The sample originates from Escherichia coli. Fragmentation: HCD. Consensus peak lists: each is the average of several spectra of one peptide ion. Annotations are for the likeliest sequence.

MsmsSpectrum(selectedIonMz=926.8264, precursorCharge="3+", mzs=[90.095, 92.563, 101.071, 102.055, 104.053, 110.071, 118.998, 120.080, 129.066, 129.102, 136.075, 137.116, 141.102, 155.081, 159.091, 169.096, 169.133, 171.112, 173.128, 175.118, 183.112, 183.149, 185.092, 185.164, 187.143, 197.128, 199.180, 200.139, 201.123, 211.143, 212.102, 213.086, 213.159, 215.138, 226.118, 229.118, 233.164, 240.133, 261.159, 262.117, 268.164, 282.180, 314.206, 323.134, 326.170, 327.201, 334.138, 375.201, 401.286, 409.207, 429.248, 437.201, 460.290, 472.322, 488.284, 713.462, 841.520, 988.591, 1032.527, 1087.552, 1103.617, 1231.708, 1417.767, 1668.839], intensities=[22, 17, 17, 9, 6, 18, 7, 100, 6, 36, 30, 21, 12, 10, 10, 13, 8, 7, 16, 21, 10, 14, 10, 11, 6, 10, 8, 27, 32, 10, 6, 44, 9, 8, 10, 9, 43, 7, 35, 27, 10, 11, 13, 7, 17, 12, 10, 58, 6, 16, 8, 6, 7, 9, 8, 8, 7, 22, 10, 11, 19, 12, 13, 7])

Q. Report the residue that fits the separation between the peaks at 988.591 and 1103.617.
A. The two peaks differ by 115.026; this matches aspartate (D), residue mass 115.027.

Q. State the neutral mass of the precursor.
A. 2777.457 Da, calculated as (m/z − 1.00728) × 3.

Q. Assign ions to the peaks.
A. 175.118 -> y1; 401.286 -> y3; 472.322 -> y4; 713.462 -> y6; 841.520 -> y7; 988.591 -> y8; 1103.617 -> y9; 1231.708 -> y10; 1417.767 -> y12; 1032.527 -> y18++; 261.159 -> b2; 375.201 -> b3; 488.284 -> b4; 1087.552 -> y19-H2O++; 233.164 -> a2; 460.290 -> a4; 326.170 -> int(PDI); 327.201 -> int(NLV); 334.138 -> int(FGE); 101.071 -> Imm-Q; 102.055 -> Imm-E; 120.080 -> Imm-F

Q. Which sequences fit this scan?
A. LFNLVQPDIACFGEKDFQQLALIR (secure)